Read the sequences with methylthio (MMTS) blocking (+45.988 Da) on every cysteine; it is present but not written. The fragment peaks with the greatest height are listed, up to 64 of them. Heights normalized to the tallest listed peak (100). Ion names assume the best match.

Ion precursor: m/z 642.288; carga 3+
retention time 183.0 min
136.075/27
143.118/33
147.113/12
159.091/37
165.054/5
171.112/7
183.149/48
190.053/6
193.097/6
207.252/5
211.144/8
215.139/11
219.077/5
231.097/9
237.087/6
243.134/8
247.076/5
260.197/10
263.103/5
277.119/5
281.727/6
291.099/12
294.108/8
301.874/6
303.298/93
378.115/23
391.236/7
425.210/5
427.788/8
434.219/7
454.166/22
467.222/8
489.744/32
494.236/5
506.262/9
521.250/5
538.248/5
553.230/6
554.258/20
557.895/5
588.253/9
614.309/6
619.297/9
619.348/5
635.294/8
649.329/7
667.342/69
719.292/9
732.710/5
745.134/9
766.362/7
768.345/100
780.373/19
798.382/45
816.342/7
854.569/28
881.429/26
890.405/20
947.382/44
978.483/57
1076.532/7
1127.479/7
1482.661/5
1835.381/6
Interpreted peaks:
147.113	y1 +K
260.197	y2 +L
391.236	y3 +M
506.262	y4 +D
619.348	y5 +L
768.345	y6 +C
881.429	y7 +I
978.483	y8 +P
489.744	y8++
1127.479	y9 +C
425.210	b4
554.258	b5 +E
667.342	b6 +L
798.382	b7 +M
947.382	b8 +C
649.329	b6-H2O
780.373	b7-H2O
183.149	internal PI-CO
211.144	internal PI
215.139	internal EL-CO
243.134	internal EL
247.076	internal DM
378.115	internal CLD
467.222	internal LHSE
588.253	internal PICLD
719.292	internal PICLDM
Peptide call: SLHSELMCPICLDMLK
Confidence in the match: 99%
Mods: only the fixed ones | Monoisotopic mass: 1923.8459 Da | Explained intensity: 57% | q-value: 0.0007

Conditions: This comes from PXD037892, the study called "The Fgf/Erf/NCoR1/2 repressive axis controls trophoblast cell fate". Origin (species): Mus musculus. The protein sample was treated with trypsin for digestion. Fragmentation mode: HCD.